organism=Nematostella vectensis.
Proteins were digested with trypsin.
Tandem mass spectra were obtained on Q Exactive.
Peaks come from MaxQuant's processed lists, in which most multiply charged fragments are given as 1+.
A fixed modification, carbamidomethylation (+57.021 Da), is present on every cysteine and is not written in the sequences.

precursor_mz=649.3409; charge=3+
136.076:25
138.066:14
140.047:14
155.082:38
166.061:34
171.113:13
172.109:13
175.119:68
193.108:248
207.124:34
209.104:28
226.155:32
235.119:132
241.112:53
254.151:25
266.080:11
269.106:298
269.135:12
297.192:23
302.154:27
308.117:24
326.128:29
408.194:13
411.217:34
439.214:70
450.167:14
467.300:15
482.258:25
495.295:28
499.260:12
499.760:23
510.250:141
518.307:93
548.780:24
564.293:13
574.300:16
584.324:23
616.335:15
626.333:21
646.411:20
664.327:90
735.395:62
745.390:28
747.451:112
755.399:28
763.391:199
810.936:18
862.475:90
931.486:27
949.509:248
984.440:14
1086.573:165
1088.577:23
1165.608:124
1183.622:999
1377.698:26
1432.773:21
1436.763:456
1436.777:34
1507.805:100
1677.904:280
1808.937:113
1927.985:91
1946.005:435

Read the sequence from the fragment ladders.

Precursor record: m/z 649.3409 | charge 3+ | neutral mass 1945.001 Da.

y ions read from the C-terminal end; the starting point is water plus a proton (19.018):
y1 175.119: +156.101 = R
y 518.307: +343.188 = a stretch of undetermined residues
y 646.411: +128.104 = K
y 747.451: +101.040 = T
y 862.475: +115.024 = D
y 949.509: +87.034 = S
y 1086.573: +137.064 = H
y 1183.622: +97.049 = P
y 1436.763: +253.141 = a gap, perhaps P + R
y 1507.805: +71.042 = A
y 1677.904: +170.099 = a gap, perhaps A + V, or G + L/I
y 1808.937: +131.033 = M
Step from the final y ion to the whole peptide (MH+): 137.07 = H

In the b series, reading runs from the N-terminus and begins at a proton (1.007):
b2 269.106: +268.099 = a gap, perhaps H + M
b3 326.128: +57.022 = G
b4 439.214: +113.086 = L/I
b5 510.250: +71.036 = A
b7 664.327: +154.077 = a gap, perhaps G + P
b8 763.391: +99.064 = V

Partial sequence: HMGLA<gap 154.077>VPHSDTK<gap 343.188>R. Mass does not tell L from I, so L stands for either.

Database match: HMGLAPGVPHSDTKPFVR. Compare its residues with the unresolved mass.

The gap of 154.077 is PG, calculated 154.074.
The gap of 343.188 is PFV, calculated 343.190.
The whole peptide comes to 1944.999 Da, against 1945.001 measured.

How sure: firm
Fragment assignments: y10 (1183.622); y13 (1436.763); p (1946.005); b2 (269.106); y16 (1677.904); y8 (949.509); b8 (763.391); y9 (1086.573); b5 (510.250); internal-PH (235.119); y10-H2O (1165.608); y17 (1808.937); y6 (747.451); y14 (1507.805); y4 (518.307); b7 (664.327); y7 (862.475); b4 (439.214); y1 (175.119); a8 (735.395); a2 (241.112); internal-PG (155.082); internal-PH-CO (207.124); a4 (411.217); internal-KP (226.155); b3 (326.128); b8-H2O (745.390); internal-MGL (302.154); internal-PGV (254.151); a5 (482.258); b3-H2O (308.117); y5 (646.411); internal-GL (171.113); b10^2 (499.260)